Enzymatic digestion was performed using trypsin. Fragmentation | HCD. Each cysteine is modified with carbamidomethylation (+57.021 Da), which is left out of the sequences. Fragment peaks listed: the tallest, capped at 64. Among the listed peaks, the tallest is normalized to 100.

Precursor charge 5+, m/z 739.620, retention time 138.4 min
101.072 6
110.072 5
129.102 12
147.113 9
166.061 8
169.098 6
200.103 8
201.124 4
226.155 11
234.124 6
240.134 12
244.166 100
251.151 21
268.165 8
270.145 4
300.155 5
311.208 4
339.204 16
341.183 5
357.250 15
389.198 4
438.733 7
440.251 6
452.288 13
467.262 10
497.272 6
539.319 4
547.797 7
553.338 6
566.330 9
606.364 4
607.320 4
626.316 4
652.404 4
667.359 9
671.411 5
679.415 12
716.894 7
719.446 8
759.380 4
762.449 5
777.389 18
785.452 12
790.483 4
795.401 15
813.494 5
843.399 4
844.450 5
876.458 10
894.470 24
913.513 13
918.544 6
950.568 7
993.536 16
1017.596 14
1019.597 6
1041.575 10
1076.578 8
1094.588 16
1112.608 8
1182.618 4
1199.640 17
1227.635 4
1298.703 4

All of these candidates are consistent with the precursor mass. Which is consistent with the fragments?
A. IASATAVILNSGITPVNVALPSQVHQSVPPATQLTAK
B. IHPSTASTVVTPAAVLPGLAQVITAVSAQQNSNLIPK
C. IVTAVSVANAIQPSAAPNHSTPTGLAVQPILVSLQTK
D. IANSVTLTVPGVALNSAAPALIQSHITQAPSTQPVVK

Candidate B.

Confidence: high, 99%
Ion assignments: 244.166 [y2], 894.470 [b9], 251.151 [b2], 777.389 [b8-H2O], 1199.640 [y11], 1094.588 [b11], 993.536 [b10], 339.204 [int(PAAV)], 357.250 [y3], 795.401 [b8], 452.288 [int(PAAVL)], 913.513 [y8], 240.134 [int(PAA)], 785.452 [y7], 129.102 [y1-H2O], 226.155 [y2-H2O], 467.262 [int(PGLAQ)], 1041.575 [y9], 876.458 [b9-H2O], 147.113 [y1], 667.359 [b14²⁺], 566.330 [int(PGLAQV)], 268.165 [int(LPG)], 1112.608 [y10], 200.103 [int(AQ)], 1076.578 [b11-H2O], 438.733 [b9-H2O²⁺], 547.797 [b11²⁺], 716.894 [b15²⁺], 497.272 [b10²⁺], 101.072 [Q immonium], 169.098 [int(PA)], 671.411 [y6], 110.072 [H immonium], 341.183 [int(TPAA)], 201.124 [int(TV)], 1182.618 [y11-NH3], 1298.703 [y12], 270.145 [int(TPA)], 389.198 [b8-H2O²⁺], 607.320 [b6]